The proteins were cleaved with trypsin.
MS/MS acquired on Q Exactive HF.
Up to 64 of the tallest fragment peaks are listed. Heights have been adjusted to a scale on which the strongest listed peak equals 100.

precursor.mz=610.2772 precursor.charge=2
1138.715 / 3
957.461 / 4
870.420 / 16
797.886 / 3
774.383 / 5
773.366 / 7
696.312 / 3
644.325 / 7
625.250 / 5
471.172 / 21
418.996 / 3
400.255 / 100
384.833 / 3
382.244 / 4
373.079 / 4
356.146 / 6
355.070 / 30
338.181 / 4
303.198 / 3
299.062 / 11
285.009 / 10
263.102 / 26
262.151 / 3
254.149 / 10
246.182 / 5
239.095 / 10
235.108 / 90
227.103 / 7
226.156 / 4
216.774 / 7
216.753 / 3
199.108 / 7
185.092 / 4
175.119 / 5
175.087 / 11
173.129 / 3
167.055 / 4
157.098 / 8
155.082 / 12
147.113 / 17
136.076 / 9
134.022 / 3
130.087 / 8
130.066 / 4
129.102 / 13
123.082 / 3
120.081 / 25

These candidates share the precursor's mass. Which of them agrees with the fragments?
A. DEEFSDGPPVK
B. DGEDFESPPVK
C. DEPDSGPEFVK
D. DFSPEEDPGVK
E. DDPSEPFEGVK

D (DFSPEEDPGVK). Matches among the b and y ions: 2 for A, 2 for B, 2 for C, 8 for D and 3 for E.

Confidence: firm
Peak identities: 400.255 is y4 | 235.108 is a2 | 263.102 is b2 | 120.081 is imm. F | 471.172 is int(PEED) | 147.113 is y1 | 870.420 is y8 | 129.102 is y1-H2O | 155.082 is int(PG) | 254.149 is int(PGV) | 157.098 is int(GV) | 130.087 is y1-NH3 | 227.103 is int(PE) | 199.108 is int(PE-CO) | 644.325 is y6 | 773.366 is y7 | 356.146 is int(PEE) | 625.250 is int(PEEDPG) | 246.182 is y2 | 957.461 is y9 | 185.092 is int(SP) | 382.244 is y4-H2O